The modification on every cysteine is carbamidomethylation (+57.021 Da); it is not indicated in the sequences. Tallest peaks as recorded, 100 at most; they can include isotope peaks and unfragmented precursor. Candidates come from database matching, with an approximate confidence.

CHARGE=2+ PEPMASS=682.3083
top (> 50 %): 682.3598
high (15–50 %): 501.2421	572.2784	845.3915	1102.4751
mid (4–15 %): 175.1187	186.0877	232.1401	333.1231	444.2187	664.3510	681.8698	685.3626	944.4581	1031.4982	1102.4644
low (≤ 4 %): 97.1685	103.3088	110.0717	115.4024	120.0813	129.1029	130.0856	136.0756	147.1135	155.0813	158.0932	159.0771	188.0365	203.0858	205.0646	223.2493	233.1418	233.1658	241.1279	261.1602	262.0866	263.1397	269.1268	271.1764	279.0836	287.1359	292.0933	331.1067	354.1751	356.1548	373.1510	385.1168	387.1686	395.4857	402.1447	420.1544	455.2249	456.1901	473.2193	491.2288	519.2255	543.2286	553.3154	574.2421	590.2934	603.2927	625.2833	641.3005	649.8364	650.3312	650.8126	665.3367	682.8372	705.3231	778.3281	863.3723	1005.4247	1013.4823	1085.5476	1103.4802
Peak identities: 175.1187 (y1); 232.1401 (y2); 444.2187 (y4); 501.2421 (y5); 572.2784 (y6); 685.3626 (y7); 845.3915 (y8); 944.4581 (y9); 1031.4982 (y10); 186.0877 (b3); 333.1231 (b4); 420.1544 (b5); 519.2255 (b6); 863.3723 (b9); 1013.4823 (y10-H2O); 269.1268 (b4-CH4SO); 356.1548 (b5-CH4SO); 402.1447 (b5-H2O); 455.2249 (b6-CH4SO); 158.0932 (a3); 491.2288 (a6); 155.0813 (internal GP); 205.0646 (internal GM(+15.99)); 262.0866 (internal GGM(+15.99)); 292.0933 (internal GM(+15.99)S); 233.1418 (y2 iso1)
Top candidate: AGGM(+15.99)SVCLAGPDGR (prob. 99%)
Elemental formula: C53H90N18O20S2 | Precursor mass error: +0.0 ppm | Matched intensity: 44% | Backbone bonds with an ion: 10 of 13

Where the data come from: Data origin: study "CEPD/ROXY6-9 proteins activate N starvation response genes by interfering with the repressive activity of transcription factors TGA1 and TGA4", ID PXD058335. Organism of origin: Arabidopsis thaliana. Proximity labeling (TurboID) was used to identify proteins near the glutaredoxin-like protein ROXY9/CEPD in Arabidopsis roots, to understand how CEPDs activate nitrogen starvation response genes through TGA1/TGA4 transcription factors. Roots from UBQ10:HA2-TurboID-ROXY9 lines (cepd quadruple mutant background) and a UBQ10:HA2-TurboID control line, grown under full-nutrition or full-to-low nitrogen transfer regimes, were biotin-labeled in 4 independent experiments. Sample conditions: strain: Col-0; material: root; treatment: biotin 150 µM, 1 h; extract: streptavidin pull-down of biotinylated proteins. The protease used was trypsin. Instrument used: Q Exactive HF. The software merged each recognised isotope cluster into one peak at charge 1.